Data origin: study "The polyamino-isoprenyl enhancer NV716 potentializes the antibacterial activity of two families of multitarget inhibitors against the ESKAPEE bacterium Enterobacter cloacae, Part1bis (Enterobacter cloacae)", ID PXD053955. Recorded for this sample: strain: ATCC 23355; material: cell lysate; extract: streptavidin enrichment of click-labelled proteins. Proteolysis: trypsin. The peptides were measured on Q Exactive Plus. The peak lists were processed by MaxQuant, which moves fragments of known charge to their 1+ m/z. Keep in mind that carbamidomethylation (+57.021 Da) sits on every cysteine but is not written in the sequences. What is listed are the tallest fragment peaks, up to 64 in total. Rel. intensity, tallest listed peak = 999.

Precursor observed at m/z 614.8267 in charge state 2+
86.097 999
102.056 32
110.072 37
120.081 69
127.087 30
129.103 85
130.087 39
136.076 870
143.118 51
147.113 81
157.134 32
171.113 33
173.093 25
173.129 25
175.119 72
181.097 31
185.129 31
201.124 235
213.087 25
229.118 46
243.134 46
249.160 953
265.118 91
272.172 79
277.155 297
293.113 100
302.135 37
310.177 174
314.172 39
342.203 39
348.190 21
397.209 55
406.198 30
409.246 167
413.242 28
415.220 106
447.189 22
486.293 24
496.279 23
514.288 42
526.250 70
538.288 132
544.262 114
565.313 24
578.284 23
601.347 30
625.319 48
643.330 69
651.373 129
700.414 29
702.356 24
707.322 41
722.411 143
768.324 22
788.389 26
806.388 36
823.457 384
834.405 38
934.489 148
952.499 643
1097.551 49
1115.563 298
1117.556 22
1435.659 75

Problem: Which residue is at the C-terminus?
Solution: Lysine (K)

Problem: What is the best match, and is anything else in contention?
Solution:
1. IYETALEVYK 0.99

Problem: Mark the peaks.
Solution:
y1 147.113
y2 310.177
y3 409.246
y4 538.288
y5 651.373
y6 722.411
y7 823.457
y8 952.499
y9 1115.563
b2 277.155
b3 406.198
b5 578.284
y1-H2O 129.103
y1-NH3 130.087
y8-H2O 934.489
y9-H2O 1097.551
a2 249.160
int AL-CO 157.134
int TA 173.093
int AL 185.129
int EV-CO 201.124
int EV 229.118
int LE 243.134
int YE-CO 265.118
int YE 293.113
int ETA 302.135
int ALE 314.172
int LEV 342.203
int ALEV 413.242
int ETAL 415.220
imm. L/I 86.097
imm. E 102.056
imm. Y 136.076

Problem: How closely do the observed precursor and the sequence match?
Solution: Calculated m/z 614.8266 implies an error of +0.1 ppm.